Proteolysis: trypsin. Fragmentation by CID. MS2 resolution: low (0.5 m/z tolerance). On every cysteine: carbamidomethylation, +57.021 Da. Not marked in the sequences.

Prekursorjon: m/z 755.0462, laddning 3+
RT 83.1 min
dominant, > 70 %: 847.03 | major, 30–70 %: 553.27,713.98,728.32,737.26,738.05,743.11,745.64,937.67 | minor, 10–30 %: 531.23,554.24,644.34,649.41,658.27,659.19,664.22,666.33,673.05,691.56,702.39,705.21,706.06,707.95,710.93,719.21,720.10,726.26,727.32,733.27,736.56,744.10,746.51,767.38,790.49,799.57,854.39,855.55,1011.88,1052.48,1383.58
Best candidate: NPFGEIPVLEDGDLTLYQSR
Estimated confidence: 90%
Not ruled out: nothing close
Modified residues: none | Chemical formula: C101H155N25O34 | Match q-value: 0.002 | Precursor neutral mass: 2262.117 Da | Order taken from the database: N1-I6, P7-V8, L9-D11, G12-D13, Q18-R20
Explained peaks: 553.27: y4, 554.24: y4 iso1, 658.27: b6, 659.19: b6 iso1, 666.33: y5, 705.21: y12^2, 727.32: a7, 737.26: b7-H2O, 767.38: y6, 790.49: b15-H2O^2, 799.57: b15^2, 847.03: b16-H2O^2, 854.39: b8, 937.67: b17^2, 1052.48: y9, 1383.58: b13